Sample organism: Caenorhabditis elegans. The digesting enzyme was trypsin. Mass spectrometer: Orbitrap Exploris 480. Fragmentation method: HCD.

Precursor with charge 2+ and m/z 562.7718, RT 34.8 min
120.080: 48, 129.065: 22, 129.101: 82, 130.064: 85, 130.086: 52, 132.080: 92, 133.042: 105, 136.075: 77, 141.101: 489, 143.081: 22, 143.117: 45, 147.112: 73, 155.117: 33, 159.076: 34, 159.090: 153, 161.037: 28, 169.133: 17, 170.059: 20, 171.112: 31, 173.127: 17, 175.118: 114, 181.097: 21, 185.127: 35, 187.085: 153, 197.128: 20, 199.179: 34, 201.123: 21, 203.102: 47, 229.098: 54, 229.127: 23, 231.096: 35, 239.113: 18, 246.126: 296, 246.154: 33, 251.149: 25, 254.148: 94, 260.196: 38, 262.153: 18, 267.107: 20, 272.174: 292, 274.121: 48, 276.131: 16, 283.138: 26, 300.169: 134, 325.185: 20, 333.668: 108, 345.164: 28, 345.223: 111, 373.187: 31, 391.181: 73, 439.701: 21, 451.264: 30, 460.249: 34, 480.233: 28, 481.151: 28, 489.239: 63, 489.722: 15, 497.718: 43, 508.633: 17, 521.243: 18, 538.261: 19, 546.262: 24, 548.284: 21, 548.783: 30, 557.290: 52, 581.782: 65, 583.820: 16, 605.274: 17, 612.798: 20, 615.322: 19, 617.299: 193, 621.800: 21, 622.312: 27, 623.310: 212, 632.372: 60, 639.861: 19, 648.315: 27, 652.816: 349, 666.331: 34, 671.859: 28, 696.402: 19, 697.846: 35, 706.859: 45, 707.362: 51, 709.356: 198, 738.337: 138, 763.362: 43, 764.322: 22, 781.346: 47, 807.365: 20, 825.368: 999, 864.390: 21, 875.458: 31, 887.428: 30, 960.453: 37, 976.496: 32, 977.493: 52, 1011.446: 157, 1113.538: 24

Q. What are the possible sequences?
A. LWSDYDVAR
Reliability: almost certain
Next best: -

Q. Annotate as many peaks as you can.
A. 175.118 -> y1, 246.154 -> y2, 345.223 -> y3, 460.249 -> y4, 623.310 -> y5, 738.337 -> y6, 825.368 -> y7, 1011.446 -> y8, 300.169 -> b2, 229.127 -> y2-NH3, 807.365 -> y7-H2O, 497.718 -> y8-NH3²⁺, 272.174 -> a2, 481.151 -> int. SDYD, 136.075 -> imm Y, 159.090 -> imm W

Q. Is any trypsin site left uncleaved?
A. No site was missed.

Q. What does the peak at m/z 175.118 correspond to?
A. The peak at m/z 175.118 is the ion y1, which here means the last residue (R), charge 1+.

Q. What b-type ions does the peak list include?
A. b2.